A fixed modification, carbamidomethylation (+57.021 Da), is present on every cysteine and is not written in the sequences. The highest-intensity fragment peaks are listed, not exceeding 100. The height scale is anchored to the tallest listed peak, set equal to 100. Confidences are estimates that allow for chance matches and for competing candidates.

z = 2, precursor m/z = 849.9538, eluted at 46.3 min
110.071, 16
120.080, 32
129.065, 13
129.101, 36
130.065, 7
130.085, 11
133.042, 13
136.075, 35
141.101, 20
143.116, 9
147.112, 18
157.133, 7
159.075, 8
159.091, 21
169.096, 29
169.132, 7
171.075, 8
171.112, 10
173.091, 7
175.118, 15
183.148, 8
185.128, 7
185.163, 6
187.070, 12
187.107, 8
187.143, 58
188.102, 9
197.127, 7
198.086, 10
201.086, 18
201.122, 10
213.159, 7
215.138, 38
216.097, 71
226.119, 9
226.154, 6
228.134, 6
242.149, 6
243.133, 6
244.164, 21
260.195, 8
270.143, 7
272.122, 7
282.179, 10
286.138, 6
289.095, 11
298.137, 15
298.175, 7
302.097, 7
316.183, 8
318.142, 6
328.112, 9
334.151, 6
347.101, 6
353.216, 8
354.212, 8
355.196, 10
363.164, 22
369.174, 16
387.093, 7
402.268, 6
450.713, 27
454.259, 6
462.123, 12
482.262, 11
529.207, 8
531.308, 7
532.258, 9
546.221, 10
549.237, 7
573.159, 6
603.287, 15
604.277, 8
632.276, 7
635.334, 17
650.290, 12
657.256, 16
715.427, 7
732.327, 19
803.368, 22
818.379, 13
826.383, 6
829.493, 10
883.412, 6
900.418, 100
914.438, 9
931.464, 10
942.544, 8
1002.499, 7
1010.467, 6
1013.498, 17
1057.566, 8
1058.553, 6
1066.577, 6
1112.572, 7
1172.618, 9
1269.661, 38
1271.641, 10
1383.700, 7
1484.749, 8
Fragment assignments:
129.10 → y1-H2O
130.09 → y1-NH3
147.11 → y1
187.14 → a2
197.13 → b2-H2O
215.14 → b2
260.20 → y2
272.12 → internal-EAA
298.18 → b3-H2O
316.18 → b3
328.11 → internal-PDD
402.27 → y4
531.31 → y5
635.33 → y12^2
715.43 → y7
942.54 → y9
1172.62 → y11
1269.66 → y12
1383.70 → y13
1484.75 → y14
Possible identities:
1. TITNPDDLNALEAALK	99%
Modified residues: none
Elemental formula: C73H123N19O27
Calculated mass: 1697.8836 Da
Mass error: +5.6 ppm
Bond coverage: 10 of 15
Observed mass: 1697.893 Da
Specificity: one end was not made by the enzyme

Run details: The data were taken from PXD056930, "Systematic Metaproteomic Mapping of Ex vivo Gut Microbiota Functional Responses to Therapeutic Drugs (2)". Experimental condition: organism: human gut metagenome; material: feces (ex vivo cultured gut microbiota). The digest was prepared with trypsin. The fragmentation method was HCD, and the measurements were made on Orbitrap Exploris 480.